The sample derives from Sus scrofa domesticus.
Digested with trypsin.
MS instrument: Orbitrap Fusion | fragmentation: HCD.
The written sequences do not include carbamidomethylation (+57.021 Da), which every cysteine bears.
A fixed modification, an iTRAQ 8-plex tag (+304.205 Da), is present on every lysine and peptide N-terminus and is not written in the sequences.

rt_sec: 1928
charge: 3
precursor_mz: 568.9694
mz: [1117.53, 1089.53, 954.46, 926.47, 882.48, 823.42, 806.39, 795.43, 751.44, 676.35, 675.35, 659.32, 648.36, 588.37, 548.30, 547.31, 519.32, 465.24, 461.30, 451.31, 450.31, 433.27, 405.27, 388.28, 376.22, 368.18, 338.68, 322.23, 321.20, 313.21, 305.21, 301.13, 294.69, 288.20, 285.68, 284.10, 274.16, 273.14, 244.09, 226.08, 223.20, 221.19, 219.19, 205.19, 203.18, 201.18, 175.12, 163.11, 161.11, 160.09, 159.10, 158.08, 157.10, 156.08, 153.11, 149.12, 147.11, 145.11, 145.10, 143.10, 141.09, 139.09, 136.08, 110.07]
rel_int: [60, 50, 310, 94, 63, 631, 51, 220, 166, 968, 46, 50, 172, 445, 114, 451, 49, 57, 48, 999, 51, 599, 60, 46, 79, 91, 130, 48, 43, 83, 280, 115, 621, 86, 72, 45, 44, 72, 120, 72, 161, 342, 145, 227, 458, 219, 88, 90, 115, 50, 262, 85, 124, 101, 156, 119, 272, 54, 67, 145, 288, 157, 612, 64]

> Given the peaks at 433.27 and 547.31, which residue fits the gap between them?
The spacing comes out at 114.04. That corresponds to asparagine (N), residue mass 114.04.

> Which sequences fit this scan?
QNEFMYHK
Est. probability: 99%

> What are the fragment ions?
451.31 is y(1) | 676.35 is b(3) | 823.42 is b(4) | 294.69 is y(2)++ | 136.08 is Imm-Y | 433.27 is b(1) | 547.31 is b(2) | 588.37 is y(2) | 954.46 is b(5) | 795.43 is a(4) | 648.36 is a(3) | 751.44 is y(3) | 244.09 is NE internal | 301.13 is YH internal | 926.47 is a(5) | 376.22 is y(3)++ | 226.08 is NE-H2O internal | 273.14 is YH-CO internal | 110.07 is Imm-H | 882.48 is y(4) | 405.27 is a(1) | 1117.53 is b(6) | 806.39 is b(4)-NH3 | 659.32 is b(3)-NH3 | 1089.53 is a(6) | 519.32 is a(2)

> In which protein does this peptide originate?
[histone H3]-lysine(4) N-trimethyltransferase (A0A8D0IWG3), residues 502 to 509; it is shared, with other genes numbering 13.

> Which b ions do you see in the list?
b1, b2, b3, b4, b5 and b6.

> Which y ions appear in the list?
y1, y2, y3 and y4.

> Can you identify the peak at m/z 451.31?
You are looking at y(1) at m/z 451.31, which corresponds to the last residue (K), charge 1+.